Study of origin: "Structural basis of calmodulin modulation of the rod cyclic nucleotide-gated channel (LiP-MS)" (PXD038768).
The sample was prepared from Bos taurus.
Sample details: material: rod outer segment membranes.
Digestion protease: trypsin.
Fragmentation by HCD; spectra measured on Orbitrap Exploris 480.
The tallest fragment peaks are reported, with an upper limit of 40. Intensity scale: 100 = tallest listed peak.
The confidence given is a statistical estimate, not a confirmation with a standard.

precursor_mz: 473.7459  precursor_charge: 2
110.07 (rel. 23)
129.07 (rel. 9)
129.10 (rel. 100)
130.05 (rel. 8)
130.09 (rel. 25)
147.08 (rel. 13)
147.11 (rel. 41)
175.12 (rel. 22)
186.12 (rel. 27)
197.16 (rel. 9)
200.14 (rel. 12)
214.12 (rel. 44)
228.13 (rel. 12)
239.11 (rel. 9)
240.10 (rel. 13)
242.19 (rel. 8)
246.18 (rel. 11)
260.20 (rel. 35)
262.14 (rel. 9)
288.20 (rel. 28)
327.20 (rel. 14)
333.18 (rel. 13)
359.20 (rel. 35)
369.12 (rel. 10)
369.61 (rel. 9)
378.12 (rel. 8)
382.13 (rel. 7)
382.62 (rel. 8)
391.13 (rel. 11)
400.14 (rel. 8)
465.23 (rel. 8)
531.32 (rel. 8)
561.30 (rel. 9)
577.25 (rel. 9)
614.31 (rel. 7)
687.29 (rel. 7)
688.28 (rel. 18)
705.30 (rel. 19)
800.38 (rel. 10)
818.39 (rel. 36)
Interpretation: KLQEDADK
How sure: 0.99
Formula: C39H67N11O16; Mass error: +0.6 ppm; Intensity explained: 43%; Bonds covered: 6 of 7; Protein match: Guanine nucleotide-binding protein G(t) subunit alpha-2 (GNAT2, P04696); Residues: 22-29; Taxon: Bos taurus; Residues the ladder does not order: E4-D5
Explained peaks: 129.10 = y1-H2O; 147.11 = y1; 818.39 = y7; 130.09 = y1-NH3; 705.30 = y6; 688.28 = y6-NH3; 333.18 = y3; 800.38 = b7; 577.25 = y5; 262.14 = y2; 242.19 = b2; 465.23 = precursor-NH3 2+; 614.31 = b5; 687.29 = y6-H2O